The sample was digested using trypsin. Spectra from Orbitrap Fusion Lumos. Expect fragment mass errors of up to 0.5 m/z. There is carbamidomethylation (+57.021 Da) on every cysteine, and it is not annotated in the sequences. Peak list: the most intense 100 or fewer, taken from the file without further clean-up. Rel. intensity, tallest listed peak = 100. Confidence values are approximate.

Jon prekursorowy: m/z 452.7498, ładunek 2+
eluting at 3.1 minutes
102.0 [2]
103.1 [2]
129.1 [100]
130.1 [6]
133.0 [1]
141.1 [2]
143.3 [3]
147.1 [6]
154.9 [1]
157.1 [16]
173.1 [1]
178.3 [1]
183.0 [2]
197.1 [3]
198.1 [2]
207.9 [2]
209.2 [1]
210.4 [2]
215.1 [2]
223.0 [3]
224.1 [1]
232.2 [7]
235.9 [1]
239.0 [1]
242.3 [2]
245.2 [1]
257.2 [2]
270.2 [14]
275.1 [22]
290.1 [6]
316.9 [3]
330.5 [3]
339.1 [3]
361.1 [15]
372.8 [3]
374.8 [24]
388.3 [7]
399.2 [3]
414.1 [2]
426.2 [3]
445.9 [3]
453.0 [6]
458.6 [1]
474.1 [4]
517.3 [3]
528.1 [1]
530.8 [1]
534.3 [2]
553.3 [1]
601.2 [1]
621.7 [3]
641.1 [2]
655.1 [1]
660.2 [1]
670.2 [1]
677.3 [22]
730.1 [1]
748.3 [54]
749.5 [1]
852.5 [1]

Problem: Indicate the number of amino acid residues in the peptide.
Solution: Length: 8 residues.

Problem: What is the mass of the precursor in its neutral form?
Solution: Applying (m/z − 1.00728) × 2 yields 903.485 Da.

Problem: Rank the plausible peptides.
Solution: GVACEIKK
Est. probability: 99%
Also possible: -

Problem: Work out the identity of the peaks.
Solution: {"129.1": "a2", "147.1": "y1", "157.1": "b2", "257.2": "y2-H2O", "275.1": "y2", "374.8": "y6++", "677.3": "y5", "748.3": "y6"}

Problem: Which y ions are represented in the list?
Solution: y1, y2, y5 and y6.